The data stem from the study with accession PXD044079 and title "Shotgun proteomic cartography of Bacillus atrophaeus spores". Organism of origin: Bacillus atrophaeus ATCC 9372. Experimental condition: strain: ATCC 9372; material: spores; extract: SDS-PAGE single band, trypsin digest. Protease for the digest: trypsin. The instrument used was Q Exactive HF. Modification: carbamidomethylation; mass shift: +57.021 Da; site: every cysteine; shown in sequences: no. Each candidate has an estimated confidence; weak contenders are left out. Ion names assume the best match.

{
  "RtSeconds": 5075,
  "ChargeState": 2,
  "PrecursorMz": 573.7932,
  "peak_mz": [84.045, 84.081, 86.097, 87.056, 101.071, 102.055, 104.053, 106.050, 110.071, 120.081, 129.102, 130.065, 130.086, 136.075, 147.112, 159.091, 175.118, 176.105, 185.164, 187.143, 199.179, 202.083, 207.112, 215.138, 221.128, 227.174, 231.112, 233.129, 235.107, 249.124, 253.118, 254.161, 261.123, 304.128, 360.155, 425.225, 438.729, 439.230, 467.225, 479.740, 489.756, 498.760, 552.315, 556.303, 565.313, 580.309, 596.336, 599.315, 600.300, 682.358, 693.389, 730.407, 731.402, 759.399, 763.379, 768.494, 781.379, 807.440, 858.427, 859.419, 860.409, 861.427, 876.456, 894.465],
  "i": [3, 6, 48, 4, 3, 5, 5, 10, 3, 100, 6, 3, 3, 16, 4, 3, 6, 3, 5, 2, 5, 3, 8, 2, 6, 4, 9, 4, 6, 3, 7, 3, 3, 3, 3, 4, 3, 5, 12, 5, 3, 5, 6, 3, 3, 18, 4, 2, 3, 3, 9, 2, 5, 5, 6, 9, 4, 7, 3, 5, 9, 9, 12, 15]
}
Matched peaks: {"106.05": "y1", "253.12": "y2", "215.14": "b2", "467.23": "b4", "580.31": "b5", "693.39": "b6", "807.44": "b7", "894.47": "b8", "235.11": "y2-H2O", "876.46": "b8-H2O", "438.73": "b8-H2O^2", "439.23": "b8-NH3^2", "187.14": "a2", "552.32": "a5", "199.18": "internal IL-CO", "202.08": "internal NS", "227.17": "internal IL", "86.10": "immonium L/I", "87.06": "immonium N", "110.07": "immonium H", "120.08": "immonium F"}
Top hit: LTDHILNSFS - 99%
Chemical formula: C51H79N13O17
Calculated monoisotopic mass: 1145.5717 Da
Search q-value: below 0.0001
Protein: Nitroreductase (BATR1942_15900, A0ABN3ZDM7)
Residues: 166-175
Measured neutral mass: 1145.572 Da
Order not fixed by the main ion series: L1-T2, D3-H4